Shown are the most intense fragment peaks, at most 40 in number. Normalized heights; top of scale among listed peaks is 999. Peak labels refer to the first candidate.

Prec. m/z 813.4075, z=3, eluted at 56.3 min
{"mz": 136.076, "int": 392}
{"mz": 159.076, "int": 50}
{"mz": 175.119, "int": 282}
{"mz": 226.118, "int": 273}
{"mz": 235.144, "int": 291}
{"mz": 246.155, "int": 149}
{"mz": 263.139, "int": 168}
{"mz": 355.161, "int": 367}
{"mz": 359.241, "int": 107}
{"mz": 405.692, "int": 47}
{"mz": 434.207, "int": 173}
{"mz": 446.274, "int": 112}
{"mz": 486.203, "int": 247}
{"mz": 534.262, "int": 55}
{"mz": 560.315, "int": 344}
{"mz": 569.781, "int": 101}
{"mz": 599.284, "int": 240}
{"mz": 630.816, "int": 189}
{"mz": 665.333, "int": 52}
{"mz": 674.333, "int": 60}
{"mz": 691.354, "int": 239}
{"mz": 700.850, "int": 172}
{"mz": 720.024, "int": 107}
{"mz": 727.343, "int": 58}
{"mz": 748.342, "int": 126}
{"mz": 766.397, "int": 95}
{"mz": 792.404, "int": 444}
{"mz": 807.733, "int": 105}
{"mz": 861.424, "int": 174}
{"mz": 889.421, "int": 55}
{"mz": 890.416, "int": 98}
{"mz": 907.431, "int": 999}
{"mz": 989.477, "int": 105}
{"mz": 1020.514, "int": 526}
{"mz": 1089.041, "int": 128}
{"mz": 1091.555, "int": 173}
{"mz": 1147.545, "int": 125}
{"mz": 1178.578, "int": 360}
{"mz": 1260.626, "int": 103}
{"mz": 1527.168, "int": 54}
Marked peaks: 136.076 immonium Y | 159.076 int TG | 175.119 y1 | 226.118 int PQ | 235.144 a2 | 246.155 y2 | 263.139 b2 | 355.161 int PQE | 359.241 y3 | 446.274 y4 | 486.203 int PQEM | 560.315 y5 | 599.284 b5-H2O | 674.333 y6-NH3 | 691.354 y6 | 727.343 int PQEMIQ | 792.404 y7 | 807.733 parent-NH3+++ | 861.424 b7 | 889.421 y8-H2O | 907.431 y8 | 989.477 b8 | 1020.514 y9 | 1091.555 y10 | 1147.545 b10 | 1178.578 y11 | 1260.626 b11
Call: VYPQEMIQTGISAIDTMNSIAR
ID confidence: secure, 99%
Could also be: nothing close
Modifications: none | Elemental formula: C104H172N28O35S2 | Explained intensity: 82% | Bonds covered: 15 of 21 | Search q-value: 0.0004 | Source protein: V-type proton ATPase subunit B (vatB, Q76NU1) | Location: 140-161 | Organism: Dictyostelium discoideum | Measured neutral mass: 2437.201 Da | Order not fixed by the main ion series: V1-Y2, P3-I7, T9-G10

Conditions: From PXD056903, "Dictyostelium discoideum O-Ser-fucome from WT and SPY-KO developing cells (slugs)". Sample from Dictyostelium discoideum. Sample conditions: strain: AX3; genotype: wild type; treatment: immunoprecipitation with anti-O-Ser-fucose antibody; extract: anti-FOS immunoprecipitate. Enzyme used for proteolysis: trypsin. Instrument = Q Exactive Plus; fragmentation = HCD.